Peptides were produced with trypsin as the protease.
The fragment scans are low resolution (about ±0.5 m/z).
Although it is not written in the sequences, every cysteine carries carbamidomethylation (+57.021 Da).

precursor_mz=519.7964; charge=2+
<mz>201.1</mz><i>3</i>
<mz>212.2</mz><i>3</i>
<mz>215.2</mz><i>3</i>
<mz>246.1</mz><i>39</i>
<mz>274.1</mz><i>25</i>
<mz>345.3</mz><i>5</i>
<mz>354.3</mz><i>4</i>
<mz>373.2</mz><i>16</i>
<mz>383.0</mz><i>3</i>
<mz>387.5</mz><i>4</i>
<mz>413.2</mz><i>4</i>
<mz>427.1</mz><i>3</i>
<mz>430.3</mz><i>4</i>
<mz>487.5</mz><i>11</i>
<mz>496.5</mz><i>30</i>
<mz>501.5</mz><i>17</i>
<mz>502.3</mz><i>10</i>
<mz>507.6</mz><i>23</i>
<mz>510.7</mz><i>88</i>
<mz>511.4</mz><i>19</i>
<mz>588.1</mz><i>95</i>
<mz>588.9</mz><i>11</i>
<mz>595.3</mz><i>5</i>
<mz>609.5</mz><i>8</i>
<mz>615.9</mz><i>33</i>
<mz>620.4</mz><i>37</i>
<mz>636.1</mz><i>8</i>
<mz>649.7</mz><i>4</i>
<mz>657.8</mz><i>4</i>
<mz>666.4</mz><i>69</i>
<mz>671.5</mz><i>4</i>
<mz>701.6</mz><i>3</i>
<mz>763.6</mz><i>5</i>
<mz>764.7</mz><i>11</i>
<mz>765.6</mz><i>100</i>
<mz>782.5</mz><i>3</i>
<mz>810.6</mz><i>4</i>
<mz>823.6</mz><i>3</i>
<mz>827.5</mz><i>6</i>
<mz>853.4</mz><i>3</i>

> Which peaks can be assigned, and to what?
212.2: y2+ +GK(+8); 496.5: y5+ +GNI; 609.5: y6+ +L; 666.4: y7+ +G; 765.6: y8+ +V; 274.1: b2+ +CI; 373.2: b3+ +V; 430.3: b4+ +G; 827.5: b8+; 810.6: b8-NH3+; 246.1: a2+; 345.3: a3+; 510.7: p-H2O++

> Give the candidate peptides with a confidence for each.
CIVGLGNIGK(+8)
Posterior probability: 99%